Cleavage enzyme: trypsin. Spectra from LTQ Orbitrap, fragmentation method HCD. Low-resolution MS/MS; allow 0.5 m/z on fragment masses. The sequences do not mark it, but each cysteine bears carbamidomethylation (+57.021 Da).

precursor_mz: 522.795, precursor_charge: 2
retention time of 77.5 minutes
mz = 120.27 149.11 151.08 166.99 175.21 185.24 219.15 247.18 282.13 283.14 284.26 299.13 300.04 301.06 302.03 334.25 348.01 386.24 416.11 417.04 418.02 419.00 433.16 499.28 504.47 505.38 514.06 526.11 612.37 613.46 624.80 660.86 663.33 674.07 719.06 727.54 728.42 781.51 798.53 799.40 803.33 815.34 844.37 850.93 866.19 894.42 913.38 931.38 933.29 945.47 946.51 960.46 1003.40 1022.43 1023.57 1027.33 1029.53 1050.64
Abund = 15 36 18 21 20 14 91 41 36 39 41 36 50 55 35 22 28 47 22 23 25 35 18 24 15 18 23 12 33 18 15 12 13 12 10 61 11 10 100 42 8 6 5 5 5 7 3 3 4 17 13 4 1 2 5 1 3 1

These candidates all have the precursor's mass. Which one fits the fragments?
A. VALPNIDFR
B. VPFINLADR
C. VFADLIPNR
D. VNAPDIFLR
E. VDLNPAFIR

C, peptide VFADLIPNR. The matched b and y ions number 3 for A, 2 for B, 9 for C, 4 for D and 4 for E.

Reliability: near certain, 99%
Ions assigned: 175.21 -> y1, 386.24 -> y3, 499.28 -> y4, 612.37 -> y5, 727.54 -> y6, 798.53 -> y7, 945.47 -> y8, 247.18 -> b2, 433.16 -> b4, 781.51 -> y7-NH3, 219.15 -> a2, 514.06 -> precursor-H2O^2, 120.27 -> Imm-F, 728.42 -> y6 13C, 799.40 -> y7 13C, 946.51 -> y8 13C